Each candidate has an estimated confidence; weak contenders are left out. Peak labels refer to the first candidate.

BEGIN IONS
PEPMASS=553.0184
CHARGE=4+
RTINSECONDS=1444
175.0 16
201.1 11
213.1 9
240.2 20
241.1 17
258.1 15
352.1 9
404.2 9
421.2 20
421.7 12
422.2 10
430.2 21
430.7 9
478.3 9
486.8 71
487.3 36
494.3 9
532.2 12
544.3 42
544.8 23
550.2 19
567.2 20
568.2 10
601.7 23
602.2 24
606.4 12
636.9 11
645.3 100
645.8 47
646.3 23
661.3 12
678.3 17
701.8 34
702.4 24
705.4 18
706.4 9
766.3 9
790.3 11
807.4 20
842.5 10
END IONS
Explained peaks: 175.0 [y1]; 240.2 [b2-H2O]; 258.1 [b2]; 404.2 [b3-NH3 or b6^2]; 421.2 [b3]; 430.7 [y10^3 or y6^2]; 486.8 [y7^2]; 494.3 [y3]; 532.2 [b4-H2O]; 544.3 [y8^2]; 550.2 [b4]; 602.2 [y9^2]; 645.3 [y10^2]; 661.3 [b5-NH3]; 678.3 [b5]; 701.8 [y11^2]; 705.4 [y5-NH3]; 706.4 [y5-NH3 iso1]; 766.3 [y12^2]; 790.3 [b6-NH3]; 807.4 [b6]; 842.5 [y6-NH3]
What it could be:
1) KEYEQELSDDLHVERYR	high
Error: -0.1 ppm; From protein: Large ribosomal subunit protein mL55 (MRPL55, Q7Z7F7); Location: 104-120; Species: Homo sapiens; Measured neutral mass: 2208.044 Da; Order not shown by the fragments: K1-E2, L11-E14, R15-Y16

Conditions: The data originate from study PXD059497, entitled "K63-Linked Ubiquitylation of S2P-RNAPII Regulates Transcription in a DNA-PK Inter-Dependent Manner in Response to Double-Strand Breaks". Species of origin: Homo sapiens. Digestion protease: trypsin. Precursors were fragmented using HCD; instrument: Orbitrap Fusion Lumos. Fragment tolerance: 0.5 m/z.